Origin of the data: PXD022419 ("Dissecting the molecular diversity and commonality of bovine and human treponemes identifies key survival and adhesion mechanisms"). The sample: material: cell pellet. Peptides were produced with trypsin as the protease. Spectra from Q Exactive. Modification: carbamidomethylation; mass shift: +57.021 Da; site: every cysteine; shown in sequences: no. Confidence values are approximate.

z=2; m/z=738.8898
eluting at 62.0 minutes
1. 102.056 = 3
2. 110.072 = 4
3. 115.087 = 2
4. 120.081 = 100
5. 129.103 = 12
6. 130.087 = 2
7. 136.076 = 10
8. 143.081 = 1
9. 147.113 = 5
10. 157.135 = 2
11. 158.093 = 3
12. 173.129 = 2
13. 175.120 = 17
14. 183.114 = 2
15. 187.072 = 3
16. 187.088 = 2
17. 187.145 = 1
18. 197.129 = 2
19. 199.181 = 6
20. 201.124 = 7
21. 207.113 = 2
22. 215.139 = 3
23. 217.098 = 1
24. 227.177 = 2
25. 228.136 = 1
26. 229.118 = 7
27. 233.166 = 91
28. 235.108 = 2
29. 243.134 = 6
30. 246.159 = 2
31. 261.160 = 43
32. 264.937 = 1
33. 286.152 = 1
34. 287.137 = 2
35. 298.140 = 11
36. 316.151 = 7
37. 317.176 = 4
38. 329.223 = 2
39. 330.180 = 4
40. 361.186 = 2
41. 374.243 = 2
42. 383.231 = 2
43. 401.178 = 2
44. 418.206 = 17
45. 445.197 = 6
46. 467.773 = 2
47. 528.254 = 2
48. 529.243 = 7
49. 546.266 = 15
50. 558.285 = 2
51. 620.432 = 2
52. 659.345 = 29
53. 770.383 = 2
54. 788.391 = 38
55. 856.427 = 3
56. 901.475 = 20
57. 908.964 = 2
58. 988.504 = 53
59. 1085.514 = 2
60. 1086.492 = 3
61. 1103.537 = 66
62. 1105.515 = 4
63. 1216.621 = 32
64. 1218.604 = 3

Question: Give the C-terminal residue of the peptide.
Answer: The residue is arginine (R).

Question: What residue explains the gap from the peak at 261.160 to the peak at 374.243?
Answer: Peak-to-peak difference 113.083; matches leucine or isoleucine (L/I), residue mass 113.084.

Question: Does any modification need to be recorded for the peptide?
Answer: No, nothing to report.

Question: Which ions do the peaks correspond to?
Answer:
175.120: y1
361.186: y3
418.206: y4
546.266: y5
659.345: y6
330.180: y6^2
788.391: y7
901.475: y8
988.504: y9
1103.537: y10
1216.621: y11
261.160: b2
374.243: b3
158.093: y1-NH3
286.152: y2-H2O
287.137: y2-NH3
401.178: y4-NH3
528.254: y5-H2O
529.243: y5-NH3
770.383: y7-H2O
1085.514: y10-H2O
233.166: a2
173.129: SL-CO internal
183.114: SL-H2O internal
187.072: GE internal
199.181: LI-CO internal
201.124: SL internal
215.139: LE-CO internal
227.177: LI internal
229.118: ID internal
243.134: LE internal
298.140: IDS-H2O internal
316.151: IDS internal
445.197: DSLE internal
102.056: imm. E
120.081: imm. F

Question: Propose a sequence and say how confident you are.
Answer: FLIDSLELQGGER
Reliability: near certain

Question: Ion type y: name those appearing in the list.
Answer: y1, y3, y4, y5, y6, y7, y8, y9, y10 and y11.

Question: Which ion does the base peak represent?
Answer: Peak at m/z 120.081, assigned imm. F: the immonium ion of phenylalanine.

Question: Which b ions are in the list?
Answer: b2 and b3.